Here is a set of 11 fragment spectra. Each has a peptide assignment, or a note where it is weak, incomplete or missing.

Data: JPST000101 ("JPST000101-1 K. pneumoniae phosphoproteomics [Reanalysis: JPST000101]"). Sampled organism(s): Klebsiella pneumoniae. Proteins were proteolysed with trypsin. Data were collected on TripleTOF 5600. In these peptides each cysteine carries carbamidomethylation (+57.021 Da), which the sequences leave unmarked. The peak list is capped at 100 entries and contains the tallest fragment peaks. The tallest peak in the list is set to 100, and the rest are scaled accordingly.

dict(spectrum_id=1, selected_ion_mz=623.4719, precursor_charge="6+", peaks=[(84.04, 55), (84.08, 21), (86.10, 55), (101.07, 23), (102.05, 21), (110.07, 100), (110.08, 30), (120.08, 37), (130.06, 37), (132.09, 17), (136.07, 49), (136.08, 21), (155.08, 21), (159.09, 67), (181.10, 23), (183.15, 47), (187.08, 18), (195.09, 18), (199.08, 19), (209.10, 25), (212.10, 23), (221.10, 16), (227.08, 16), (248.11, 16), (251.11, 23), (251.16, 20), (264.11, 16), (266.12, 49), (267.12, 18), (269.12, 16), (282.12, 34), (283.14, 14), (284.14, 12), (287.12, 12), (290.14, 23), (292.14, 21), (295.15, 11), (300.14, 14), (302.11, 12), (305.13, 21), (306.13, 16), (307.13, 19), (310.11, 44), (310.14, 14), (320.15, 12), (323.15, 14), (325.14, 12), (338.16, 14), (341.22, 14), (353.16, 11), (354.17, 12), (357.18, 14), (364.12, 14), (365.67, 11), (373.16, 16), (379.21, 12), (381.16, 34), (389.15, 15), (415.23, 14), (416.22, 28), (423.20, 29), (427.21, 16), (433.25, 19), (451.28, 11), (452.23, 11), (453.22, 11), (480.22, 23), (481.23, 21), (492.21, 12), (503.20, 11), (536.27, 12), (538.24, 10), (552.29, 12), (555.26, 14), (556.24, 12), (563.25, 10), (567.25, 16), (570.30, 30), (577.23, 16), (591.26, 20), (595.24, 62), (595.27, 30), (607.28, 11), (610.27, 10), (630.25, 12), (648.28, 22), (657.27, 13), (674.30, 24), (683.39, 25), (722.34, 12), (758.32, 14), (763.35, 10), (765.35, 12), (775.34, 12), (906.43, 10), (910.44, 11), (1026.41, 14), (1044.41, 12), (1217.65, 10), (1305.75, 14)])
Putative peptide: N[Deamidated]GHAVDYQTGPIIWGEPGTNGQHAFYQLIHQGTK 60%; alternatively other 40%
Fragment annotation: 433.25 is y4, 570.30 is y5, 683.39 is y6, 310.11 is b3, 381.16 is b4, 480.22 is b5, 595.24 is b6, 758.32 is b7, 415.23 is y4-H2O, 552.29 is y5-H2O, 1217.65 is y10-NH3, 577.23 is b6-H2O, 1026.41 is b10-H2O, 282.12 is a3, 353.16 is a4, 452.23 is a5, 266.12 is GHA internal, 379.21 is IHQ internal, 423.20 is HAVD internal, 84.04 is E-H2O immonium, 84.08 is K-NH3 immonium, 86.10 is L/I immonium, 110.07 is H immonium, 120.08 is F immonium, 136.08 is Y immonium, 159.09 is W immonium

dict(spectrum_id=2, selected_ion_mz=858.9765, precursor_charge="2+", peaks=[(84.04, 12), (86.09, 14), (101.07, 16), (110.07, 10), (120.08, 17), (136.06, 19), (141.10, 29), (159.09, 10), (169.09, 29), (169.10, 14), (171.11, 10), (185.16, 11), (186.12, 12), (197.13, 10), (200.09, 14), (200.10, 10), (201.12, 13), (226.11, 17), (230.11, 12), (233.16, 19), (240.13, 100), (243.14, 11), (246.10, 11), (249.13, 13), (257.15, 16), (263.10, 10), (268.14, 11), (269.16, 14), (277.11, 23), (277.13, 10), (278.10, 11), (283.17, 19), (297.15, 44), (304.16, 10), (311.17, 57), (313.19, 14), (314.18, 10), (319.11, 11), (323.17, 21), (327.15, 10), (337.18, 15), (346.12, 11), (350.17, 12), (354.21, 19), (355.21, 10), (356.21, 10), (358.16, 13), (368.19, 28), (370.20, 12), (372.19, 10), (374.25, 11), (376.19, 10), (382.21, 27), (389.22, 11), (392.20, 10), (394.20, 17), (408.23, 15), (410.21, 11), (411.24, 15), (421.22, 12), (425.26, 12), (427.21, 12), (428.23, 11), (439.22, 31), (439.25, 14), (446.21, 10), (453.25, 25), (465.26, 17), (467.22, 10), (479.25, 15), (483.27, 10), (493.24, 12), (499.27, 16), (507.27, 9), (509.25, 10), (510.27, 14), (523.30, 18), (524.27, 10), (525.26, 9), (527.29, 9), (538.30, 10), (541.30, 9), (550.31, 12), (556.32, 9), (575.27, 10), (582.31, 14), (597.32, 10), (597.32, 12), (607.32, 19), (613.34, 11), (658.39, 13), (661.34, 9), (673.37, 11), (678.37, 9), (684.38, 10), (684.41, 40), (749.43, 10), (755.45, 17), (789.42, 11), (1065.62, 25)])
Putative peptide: AAPAQAAAPAAAAPAAAAGVK 55%; alternatively other 45%
Fragment annotation: 684.41 is y8, 755.45 is y9, 1065.62 is y13, 311.17 is b4, 439.22 is b5, 510.27 is b6, 421.22 is b5-H2O, 493.24 is b6-NH3, 411.24 is a5

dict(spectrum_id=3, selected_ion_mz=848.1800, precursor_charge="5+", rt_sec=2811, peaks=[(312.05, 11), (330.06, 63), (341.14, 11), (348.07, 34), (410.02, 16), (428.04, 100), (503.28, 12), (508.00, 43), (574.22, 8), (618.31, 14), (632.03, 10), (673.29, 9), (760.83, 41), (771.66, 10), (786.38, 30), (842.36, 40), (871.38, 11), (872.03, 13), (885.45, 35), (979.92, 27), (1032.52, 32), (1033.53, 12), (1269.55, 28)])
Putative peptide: VLSDSHFVFYNNTTSPDGAVQHQGDN[Deamidated]RTGEGDGDDEQVK 30%; alternatively VLSDSHFVFYNNTTSPDGAVQHQGDNRTGEGDGDDEQVK with an M+1 precursor 10%; alternatively VLSDSHFVFYN[Deamidated]NTTSPDGAVQHQGDNRTGEGDGDDEQVK 5%; alternatively VLSDSHFVFYNN[Deamidated]TTSPDGAVQHQGDNRTGEGDGDDEQVK 5%; alternatively other 50%
Fragment annotation for the first candidate: 503.28 is y4, 618.31 is y5, 760.83 is y14 2+, 771.66 is y22 3+, 842.36 is y24 3+, 871.38 is y25 3+, 786.38 is b7, 885.45 is b8, 1032.52 is b9, 341.14 is PDGA internal

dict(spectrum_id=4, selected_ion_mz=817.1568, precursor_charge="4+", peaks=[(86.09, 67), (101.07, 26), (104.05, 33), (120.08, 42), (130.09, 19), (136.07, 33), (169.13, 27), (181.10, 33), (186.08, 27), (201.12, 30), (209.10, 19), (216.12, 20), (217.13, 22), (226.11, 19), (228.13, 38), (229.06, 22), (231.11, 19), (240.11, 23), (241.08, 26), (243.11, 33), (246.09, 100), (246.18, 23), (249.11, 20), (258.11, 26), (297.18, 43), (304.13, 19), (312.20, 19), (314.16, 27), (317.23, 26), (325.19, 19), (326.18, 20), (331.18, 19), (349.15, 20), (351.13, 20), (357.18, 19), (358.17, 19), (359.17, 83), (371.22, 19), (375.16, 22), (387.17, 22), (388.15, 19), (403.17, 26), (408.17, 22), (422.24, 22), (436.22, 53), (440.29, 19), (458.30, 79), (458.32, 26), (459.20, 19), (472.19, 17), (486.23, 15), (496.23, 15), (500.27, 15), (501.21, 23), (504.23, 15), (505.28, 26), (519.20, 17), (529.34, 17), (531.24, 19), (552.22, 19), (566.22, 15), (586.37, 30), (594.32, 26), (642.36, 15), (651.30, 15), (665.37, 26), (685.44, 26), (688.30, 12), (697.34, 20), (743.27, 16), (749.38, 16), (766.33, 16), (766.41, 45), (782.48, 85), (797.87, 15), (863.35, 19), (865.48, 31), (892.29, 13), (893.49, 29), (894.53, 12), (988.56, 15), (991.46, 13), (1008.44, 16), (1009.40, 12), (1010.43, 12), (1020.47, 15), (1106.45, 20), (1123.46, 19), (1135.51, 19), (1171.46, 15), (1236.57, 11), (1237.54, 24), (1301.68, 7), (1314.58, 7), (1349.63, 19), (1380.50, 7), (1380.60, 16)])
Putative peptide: MNIINGGEHADNNVDIQEFMIQPVGAPTLK 60%; alternatively other 40%
Fragment annotation: 458.30 is y4, 529.34 is y5, 685.44 is y7, 782.48 is y8, 246.09 is b2, 359.17 is b3, 1380.60 is b13, 440.29 is y4-H2O, 893.49 is y9-NH3, 642.36 is y12-H2O 2+, 1020.47 is b10-NH3, 331.18 is a3, 325.19 is QPV internal, 422.24 is PVGAP internal, 86.09 is L/I immonium, 101.07 is Q immonium, 104.05 is M immonium

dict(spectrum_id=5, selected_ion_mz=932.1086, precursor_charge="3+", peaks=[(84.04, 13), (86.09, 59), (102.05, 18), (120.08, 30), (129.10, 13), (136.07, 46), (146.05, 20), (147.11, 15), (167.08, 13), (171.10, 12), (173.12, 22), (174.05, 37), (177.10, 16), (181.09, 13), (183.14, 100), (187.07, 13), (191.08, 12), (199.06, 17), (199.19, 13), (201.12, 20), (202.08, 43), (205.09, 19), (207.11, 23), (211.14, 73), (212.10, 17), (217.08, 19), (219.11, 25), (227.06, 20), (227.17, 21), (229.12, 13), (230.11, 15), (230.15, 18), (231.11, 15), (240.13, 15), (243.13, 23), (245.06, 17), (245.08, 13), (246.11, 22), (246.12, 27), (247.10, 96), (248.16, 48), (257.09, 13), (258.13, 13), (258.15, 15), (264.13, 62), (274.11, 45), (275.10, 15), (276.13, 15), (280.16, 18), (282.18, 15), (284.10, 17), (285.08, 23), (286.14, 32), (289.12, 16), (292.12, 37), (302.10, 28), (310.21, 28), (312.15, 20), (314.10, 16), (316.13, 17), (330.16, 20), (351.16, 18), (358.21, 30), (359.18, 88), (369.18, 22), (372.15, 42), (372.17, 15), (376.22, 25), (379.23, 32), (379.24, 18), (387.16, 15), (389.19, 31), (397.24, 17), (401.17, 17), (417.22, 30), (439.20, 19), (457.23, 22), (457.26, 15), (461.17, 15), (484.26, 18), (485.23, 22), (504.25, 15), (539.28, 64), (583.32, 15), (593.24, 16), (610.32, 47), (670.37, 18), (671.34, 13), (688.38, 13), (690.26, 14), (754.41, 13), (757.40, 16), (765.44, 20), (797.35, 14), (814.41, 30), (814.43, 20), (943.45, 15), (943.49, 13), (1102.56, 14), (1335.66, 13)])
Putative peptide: QYPIVSIEDGLDESDW[Trp->Kynurenin]EGFAYQTK 35%; alternatively other 65%
Fragment annotation: 248.16 is y2, 376.22 is y3, 539.28 is y4, 610.32 is y5, 757.40 is y6, 814.41 is y7, 943.45 is y8, 292.12 is b2, 389.19 is b3, 688.38 is b6, 1102.56 is b10, 230.15 is y2-H2O, 358.21 is y3-H2O, 274.11 is b2-H2O, 275.10 is b2-NH3, 372.15 is b3-NH3, 484.26 is b4-H2O, 485.23 is b4-NH3, 583.32 is b5-H2O, 670.37 is b6-H2O, 671.34 is b6-NH3, 264.13 is a2, 401.17 is DGLD internal, 439.20 is GFAY internal, 120.08 is F immonium

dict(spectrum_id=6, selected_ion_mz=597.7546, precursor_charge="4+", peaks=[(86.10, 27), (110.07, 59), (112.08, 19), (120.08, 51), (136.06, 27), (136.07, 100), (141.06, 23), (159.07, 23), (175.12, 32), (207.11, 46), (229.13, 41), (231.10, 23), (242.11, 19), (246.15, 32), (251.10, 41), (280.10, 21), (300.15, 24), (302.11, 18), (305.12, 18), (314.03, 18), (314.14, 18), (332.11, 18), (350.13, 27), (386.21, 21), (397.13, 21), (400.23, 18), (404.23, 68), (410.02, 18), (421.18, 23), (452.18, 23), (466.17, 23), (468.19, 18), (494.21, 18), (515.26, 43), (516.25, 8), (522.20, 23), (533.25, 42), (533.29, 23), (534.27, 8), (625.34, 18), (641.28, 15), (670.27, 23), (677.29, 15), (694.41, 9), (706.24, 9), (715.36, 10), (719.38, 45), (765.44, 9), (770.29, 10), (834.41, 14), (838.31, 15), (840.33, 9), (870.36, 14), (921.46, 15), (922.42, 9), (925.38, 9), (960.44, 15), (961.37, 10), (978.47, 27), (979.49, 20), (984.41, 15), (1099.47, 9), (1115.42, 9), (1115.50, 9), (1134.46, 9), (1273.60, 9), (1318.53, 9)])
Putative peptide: ADYADSFTEN[Deamidated]GTHGSDSVESAAR 85%; alternatively other 15%
Mods: deamidation on N10; Formula: C97H142N28O43; Precursor error: +4.5 ppm; Cleavages seen: 10 of 22; Protein: Nucleoside diphosphate kinase (ndk, A6TCD7); Position in protein: 105-127
Fragment annotation: 175.12 is y1, 246.15 is y2, 404.23 is y4, 719.38 is y7, 834.41 is y8, 1115.50 is y11, 1273.60 is y13, 984.41 is y19 2+, 350.13 is b3, 421.18 is b4, 770.29 is b7, 1115.42 is b10, 229.13 is y2-NH3, 386.21 is y4-H2O, 515.26 is y5-H2O, 960.44 is y10-H2O, 110.07 is H immonium, 136.07 is Y immonium

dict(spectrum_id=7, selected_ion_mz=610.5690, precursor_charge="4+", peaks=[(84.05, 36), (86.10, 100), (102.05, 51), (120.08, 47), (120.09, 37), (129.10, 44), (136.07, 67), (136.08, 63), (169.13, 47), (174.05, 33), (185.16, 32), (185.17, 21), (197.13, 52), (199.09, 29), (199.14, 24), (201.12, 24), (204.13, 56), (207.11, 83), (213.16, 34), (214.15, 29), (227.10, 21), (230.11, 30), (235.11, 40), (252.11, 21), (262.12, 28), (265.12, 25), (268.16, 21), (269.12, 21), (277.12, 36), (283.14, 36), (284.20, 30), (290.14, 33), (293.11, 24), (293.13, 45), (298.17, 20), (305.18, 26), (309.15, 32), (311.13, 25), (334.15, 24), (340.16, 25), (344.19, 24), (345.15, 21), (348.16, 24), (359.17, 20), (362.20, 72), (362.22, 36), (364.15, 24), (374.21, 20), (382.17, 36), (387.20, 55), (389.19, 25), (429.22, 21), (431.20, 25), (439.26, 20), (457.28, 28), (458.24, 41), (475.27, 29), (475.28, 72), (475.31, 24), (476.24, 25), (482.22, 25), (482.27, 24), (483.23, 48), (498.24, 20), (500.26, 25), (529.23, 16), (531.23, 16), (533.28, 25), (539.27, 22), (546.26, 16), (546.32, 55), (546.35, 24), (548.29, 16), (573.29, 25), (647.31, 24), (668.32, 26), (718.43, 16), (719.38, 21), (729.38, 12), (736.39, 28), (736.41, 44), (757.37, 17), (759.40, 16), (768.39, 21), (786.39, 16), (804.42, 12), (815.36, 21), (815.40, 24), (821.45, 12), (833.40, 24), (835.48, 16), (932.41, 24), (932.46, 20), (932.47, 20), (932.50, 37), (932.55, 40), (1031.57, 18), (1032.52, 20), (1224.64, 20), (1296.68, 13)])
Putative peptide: TQGAAAFEGVVIAYEPVW[Trp->Kynurenin]AIGTGK 40%; alternatively other 60%
Fragment annotation: 204.13 is y2, 305.18 is y3, 362.20 is y4, 475.28 is y5, 546.32 is y6, 736.39 is y7, 835.48 is y8, 1224.64 is y11, 647.31 is b7, 932.46 is b10, 344.19 is y4-H2O, 457.28 is y5-H2O, 719.38 is y7-NH3, 458.24 is y9-NH3 2+, 269.12 is b3-H2O, 340.16 is b4-H2O, 815.36 is b9-H2O, 284.20 is VIA internal, 364.15 is AYE internal, 387.20 is PVW[Trp->Kynurenin] internal, 84.05 is E-H2O immonium, 86.10 is L/I immonium, 102.05 is E immonium

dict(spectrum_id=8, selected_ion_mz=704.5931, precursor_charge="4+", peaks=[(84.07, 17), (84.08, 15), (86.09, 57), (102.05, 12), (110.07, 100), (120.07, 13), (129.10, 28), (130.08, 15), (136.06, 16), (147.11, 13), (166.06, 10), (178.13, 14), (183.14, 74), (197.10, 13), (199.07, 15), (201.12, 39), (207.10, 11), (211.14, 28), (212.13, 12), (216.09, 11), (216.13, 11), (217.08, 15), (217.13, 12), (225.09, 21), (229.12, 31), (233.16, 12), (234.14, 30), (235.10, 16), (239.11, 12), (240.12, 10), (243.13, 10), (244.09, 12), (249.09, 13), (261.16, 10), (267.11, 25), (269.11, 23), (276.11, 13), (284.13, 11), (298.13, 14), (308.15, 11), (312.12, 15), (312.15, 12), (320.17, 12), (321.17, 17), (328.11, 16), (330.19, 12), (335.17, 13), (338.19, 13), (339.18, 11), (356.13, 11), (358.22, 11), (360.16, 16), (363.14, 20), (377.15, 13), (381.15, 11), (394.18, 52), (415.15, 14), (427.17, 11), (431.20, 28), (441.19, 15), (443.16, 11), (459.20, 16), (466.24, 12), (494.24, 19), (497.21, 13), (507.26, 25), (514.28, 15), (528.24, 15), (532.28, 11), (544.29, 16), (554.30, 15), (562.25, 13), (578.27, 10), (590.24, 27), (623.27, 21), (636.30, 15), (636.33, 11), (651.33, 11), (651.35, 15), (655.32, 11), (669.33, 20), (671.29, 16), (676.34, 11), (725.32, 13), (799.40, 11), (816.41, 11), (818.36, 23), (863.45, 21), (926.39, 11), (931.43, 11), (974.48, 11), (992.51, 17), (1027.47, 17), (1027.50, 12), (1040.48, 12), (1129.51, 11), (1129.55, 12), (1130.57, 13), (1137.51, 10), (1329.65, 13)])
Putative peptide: PLFSSHMIDLSEESLHENIEICSK 90%
Mods: only the fixed ones; Formula: C121H191N31O42S2; Precursor error: +8.1 ppm; Cleavages seen: 10 of 23
Fragment annotation: 234.14 is y2, 394.18 is y3, 507.26 is y4, 636.30 is y5, 1129.55 is y9, 1329.65 is y11, 211.14 is b2, 358.22 is b3, 532.28 is b5, 669.33 is b6, 335.17 is b6 2+, 216.13 is y2-H2O, 377.15 is y3-NH3, 974.48 is y8-H2O, 651.33 is b6-H2O, 84.08 is K-NH3 immonium

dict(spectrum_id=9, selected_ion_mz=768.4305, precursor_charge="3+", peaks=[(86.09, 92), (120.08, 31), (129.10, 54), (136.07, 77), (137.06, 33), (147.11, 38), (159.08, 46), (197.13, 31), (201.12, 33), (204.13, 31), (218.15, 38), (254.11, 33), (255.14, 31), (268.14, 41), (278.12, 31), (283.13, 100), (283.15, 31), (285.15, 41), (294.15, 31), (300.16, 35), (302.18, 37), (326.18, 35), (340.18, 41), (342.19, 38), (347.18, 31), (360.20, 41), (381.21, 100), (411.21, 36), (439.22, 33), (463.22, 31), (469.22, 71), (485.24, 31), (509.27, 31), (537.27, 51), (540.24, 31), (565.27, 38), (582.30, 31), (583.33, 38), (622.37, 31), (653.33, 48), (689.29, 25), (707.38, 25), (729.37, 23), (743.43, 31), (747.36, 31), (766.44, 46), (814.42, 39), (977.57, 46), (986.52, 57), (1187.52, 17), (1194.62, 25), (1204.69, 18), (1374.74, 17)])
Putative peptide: PGQWIAIYGLGGLGNLALQYAK 90%
Mods: none; Formula: C109H167N27O28; Precursor error: +9.7 ppm; Cleavages seen: 11 of 21
Fragment annotation: 218.15 is y2, 381.21 is y3, 509.27 is y4, 255.14 is y4 2+, 1204.69 is y12, 1374.74 is y14, 283.13 is b3, 469.22 is b4, 582.30 is b5, 653.33 is b6, 766.44 is b7, 986.52 is b9, 129.10 is y1-H2O, 201.12 is y2-NH3, 565.27 is b5-NH3, 285.15 is LGN internal

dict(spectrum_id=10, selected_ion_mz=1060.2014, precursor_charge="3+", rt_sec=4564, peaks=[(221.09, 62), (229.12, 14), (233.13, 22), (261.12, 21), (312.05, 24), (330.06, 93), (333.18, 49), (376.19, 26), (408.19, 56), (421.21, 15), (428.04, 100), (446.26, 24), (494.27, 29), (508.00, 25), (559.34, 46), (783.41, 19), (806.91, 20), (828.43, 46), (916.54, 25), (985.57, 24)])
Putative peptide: GYLSPYFINKPDTGAVELES[Phospho]PFILLADK with an M+1 precursor 90%
Mods: phosphorylation on S20; Formula: C146H222N31O46P; Cleavages seen: 6 of 27
Fragment annotation: 333.18 is y3, 446.26 is y4, 559.34 is y5, 916.54 is y8, 221.09 is b2, 421.21 is b4, 985.57 is y9-H3PO4, 408.19 is PYF internal

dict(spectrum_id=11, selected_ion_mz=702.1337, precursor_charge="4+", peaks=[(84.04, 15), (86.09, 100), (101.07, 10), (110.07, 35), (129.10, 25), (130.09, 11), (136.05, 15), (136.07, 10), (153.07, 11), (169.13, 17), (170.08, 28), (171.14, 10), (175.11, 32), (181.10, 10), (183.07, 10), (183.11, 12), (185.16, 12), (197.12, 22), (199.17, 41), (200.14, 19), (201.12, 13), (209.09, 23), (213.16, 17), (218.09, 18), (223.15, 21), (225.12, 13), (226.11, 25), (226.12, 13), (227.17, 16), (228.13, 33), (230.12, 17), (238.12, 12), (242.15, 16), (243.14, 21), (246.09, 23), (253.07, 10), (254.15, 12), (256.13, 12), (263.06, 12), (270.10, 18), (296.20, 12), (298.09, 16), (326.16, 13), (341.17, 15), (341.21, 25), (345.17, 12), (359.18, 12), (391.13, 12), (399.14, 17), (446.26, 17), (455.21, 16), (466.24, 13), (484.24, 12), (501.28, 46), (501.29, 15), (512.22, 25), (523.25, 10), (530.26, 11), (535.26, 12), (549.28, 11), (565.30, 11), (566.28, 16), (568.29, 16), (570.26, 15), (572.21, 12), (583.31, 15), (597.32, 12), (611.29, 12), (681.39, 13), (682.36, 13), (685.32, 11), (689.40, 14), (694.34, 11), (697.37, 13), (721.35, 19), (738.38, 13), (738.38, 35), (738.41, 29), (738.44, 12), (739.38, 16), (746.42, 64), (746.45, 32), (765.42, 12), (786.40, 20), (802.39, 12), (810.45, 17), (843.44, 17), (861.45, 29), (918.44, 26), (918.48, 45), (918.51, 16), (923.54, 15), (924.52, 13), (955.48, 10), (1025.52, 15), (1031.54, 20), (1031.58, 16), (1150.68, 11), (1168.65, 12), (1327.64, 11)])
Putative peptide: ILNKPVEELNIITCHLGN[Deamidated]GGSVSAIR 70%; alternatively other 30%
Fragment annotation: 689.40 is y7, 746.42 is y8, 861.45 is y9, 918.48 is y10, 1031.54 is y11, 227.17 is b2, 341.21 is b3, 843.44 is y9-H2O, 810.45 is b14-H2O 2+